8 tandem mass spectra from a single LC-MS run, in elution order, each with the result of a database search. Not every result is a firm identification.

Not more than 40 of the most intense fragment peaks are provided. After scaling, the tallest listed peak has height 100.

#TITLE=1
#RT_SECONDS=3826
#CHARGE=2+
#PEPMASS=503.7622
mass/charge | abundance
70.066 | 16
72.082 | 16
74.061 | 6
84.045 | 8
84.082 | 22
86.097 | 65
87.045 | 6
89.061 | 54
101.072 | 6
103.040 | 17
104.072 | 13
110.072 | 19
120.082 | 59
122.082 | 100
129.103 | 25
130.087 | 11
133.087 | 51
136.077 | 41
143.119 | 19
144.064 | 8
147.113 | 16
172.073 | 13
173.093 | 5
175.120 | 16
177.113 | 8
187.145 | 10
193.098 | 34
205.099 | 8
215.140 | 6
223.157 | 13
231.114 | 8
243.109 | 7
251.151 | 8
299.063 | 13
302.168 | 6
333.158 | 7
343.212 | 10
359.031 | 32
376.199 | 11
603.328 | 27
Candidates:
1) AGFGAPYPAR | low, 55%
Marked peaks: 70.066: immonium P; 101.072: a2; 120.082: immonium F; 136.077: immonium Y; 175.120: y1; 302.168: y5++; 333.158: b4; 343.212: y3; 603.328: y5

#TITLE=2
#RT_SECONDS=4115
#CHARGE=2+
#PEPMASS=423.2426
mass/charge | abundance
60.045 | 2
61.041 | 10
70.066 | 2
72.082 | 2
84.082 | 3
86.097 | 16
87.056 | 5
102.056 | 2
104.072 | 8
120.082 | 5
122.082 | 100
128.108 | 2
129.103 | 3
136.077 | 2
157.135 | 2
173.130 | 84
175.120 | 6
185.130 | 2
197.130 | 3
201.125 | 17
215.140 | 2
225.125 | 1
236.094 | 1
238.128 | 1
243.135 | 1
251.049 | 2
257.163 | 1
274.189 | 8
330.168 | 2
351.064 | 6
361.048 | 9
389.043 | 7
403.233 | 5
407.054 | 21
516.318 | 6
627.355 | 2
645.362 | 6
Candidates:
1) SLEIEVR | fairly high, 85%
Order not fixed by the main ion series: S1-L2
Marked peaks: 60.045: a1; 72.082: immonium V; 86.097: immonium L/I; 102.056: immonium E; 173.130: a2; 175.120: y1; 201.125: b2; 215.140: LE-CO internal; 225.125: LE-H2O internal; 243.135: LE internal; 257.163: y2-NH3; 274.189: y2; 330.168: b3; 403.233: y3; 516.318: y4; 627.355: y5-H2O; 645.362: y5

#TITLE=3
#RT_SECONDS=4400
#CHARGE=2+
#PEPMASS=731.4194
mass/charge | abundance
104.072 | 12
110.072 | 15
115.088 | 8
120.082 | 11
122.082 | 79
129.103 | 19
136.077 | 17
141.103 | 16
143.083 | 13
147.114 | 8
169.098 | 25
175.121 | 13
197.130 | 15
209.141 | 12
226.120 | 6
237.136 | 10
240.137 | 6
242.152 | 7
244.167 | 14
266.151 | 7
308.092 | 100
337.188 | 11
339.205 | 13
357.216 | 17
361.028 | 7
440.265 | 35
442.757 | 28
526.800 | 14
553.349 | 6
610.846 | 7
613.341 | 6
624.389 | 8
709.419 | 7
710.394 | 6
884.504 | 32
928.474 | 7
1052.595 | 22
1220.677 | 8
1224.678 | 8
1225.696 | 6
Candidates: unassigned

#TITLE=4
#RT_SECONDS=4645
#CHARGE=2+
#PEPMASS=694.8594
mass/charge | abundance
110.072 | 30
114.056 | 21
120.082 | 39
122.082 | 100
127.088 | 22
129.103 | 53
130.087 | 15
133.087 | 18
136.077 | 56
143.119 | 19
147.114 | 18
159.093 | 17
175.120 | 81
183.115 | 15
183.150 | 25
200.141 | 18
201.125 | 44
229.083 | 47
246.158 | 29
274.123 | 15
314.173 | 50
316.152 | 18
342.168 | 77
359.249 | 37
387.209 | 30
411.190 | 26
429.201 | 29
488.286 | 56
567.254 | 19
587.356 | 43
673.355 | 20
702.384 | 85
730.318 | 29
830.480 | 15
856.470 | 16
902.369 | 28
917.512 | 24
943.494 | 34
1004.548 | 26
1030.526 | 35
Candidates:
1) EDLNSKDVELAR | high, 98%
Order not fixed by the main ion series: E1-N4, E9-L10
Marked peaks: 175.120: y1; 246.158: y2; 314.173: ELA internal; 488.286: y4; 587.356: y5; 702.384: y6; 830.480: y7; 917.512: y8

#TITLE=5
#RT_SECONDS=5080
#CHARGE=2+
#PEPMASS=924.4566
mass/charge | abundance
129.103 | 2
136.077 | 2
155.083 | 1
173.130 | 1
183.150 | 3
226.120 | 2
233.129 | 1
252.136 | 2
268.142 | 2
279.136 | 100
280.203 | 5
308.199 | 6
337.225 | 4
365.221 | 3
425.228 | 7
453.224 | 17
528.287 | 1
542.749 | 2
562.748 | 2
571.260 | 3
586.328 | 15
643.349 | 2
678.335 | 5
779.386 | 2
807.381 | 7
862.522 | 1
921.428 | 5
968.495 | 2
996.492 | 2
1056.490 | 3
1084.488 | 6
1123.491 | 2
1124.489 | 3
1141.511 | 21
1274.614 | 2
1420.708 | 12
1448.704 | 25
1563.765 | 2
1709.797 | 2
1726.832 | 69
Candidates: none found

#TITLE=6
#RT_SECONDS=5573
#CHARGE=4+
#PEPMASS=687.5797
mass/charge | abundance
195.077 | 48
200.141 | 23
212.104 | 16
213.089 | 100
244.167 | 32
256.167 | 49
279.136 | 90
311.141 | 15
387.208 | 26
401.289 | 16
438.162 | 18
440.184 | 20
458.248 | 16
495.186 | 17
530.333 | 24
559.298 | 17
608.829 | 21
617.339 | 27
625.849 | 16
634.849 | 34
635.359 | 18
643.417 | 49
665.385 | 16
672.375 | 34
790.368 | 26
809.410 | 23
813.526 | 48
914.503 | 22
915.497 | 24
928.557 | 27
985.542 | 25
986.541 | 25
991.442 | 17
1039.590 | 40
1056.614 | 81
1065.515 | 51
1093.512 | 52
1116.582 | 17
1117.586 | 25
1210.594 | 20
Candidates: unassigned

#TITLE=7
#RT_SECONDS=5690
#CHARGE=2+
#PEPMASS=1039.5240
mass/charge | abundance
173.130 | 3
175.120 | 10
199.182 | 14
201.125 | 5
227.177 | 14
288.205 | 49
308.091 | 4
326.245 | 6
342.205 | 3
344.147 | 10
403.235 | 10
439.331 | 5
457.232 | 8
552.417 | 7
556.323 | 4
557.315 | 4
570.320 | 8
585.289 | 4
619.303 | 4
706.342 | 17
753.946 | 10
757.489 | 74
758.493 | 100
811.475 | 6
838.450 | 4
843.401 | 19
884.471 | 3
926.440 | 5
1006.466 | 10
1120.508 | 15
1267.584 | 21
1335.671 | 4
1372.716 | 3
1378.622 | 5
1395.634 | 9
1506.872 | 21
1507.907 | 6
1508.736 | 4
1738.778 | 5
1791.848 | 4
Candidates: unknown

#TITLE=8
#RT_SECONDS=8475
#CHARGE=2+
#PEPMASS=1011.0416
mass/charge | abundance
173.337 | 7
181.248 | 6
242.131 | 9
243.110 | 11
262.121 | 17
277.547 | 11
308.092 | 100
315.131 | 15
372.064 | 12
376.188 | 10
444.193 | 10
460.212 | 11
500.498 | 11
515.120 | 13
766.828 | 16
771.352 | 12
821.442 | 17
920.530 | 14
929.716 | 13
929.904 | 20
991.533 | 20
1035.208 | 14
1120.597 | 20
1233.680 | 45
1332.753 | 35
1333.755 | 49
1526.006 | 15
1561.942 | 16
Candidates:
1) FNQADIVIEAVFEDIGIK | fairly high, 90%
Order not fixed by the main ion series: F1-N2, Q3-I6, E9-V11, F12-K18
Marked peaks: 262.121: b2; 315.131: QAD internal; 376.188: VFE internal; 444.193: b4-NH3; 821.442: y7; 1120.597: y10; 1233.680: y11; 1332.753: y12; 1333.755: y12 isotope

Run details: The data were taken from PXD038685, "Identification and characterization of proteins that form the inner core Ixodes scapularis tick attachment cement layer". Species in the dataset: Ixodes scapularis and Oryctolagus cuniculus. The study identifies proteins forming the inner core layer of Ixodes scapularis attachment cement, aiming to find targets whose disruption would prevent tick feeding. Cement was isolated by laser-capture microdissection from cryosections of rabbit skin biopsies at sites where adult female ticks had been attached for 6 h or 24 h, and proteins were identified by LC-MS/MS, with unfed tick mouthparts used for comparison. Sample details: extract: urea protein extract, trypsin digest. The proteins had been digested by trypsin. MS/MS acquired on Q Exactive HF.